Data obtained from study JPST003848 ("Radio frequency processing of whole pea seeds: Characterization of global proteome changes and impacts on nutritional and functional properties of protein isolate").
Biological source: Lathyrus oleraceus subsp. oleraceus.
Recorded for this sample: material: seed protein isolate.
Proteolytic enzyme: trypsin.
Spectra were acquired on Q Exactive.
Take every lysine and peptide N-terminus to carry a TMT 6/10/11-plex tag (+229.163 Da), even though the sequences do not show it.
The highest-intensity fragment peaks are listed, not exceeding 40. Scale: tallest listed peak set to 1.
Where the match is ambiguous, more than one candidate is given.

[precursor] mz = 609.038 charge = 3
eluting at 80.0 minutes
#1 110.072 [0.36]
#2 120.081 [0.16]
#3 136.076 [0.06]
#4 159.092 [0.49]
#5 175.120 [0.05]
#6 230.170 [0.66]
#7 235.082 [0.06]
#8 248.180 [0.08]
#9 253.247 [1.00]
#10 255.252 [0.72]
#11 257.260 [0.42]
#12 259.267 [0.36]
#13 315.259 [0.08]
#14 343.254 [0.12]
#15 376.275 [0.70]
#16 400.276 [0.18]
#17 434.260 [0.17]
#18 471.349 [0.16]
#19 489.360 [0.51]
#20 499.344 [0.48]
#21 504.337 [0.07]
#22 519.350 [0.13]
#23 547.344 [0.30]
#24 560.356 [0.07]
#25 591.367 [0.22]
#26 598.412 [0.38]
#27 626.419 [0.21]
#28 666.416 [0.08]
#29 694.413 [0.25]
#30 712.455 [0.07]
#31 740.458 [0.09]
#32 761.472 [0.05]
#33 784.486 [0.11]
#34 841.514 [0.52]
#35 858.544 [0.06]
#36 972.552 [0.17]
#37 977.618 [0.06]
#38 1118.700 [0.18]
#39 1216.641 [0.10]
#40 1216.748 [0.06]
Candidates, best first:
#1 LGVVWGMLNHLK (99%)
PTMs: only the fixed ones
Chemical formula: C80[13C]8H143N19[15N]2O18S
Backbone bonds with an ion: 11 of 11
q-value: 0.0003
From protein: oligopeptidase A (KIW84_023900, A0A9D5BCB2)
Residues: 156-167
Protein's organism: Pisum sativum
Identified fragments: 376.275 = y1; 489.360 = y2; 626.419 = y3; 740.458 = y4; 343.254 = b1; 400.276 = b2; 499.344 = b3; 598.412 = b4; 784.486 = b5; 841.514 = b6; 972.552 = b7; 315.259 = a1; 471.349 = a3; 110.072 = immonium H; 159.092 = immonium W; 230.170 = cleaved tag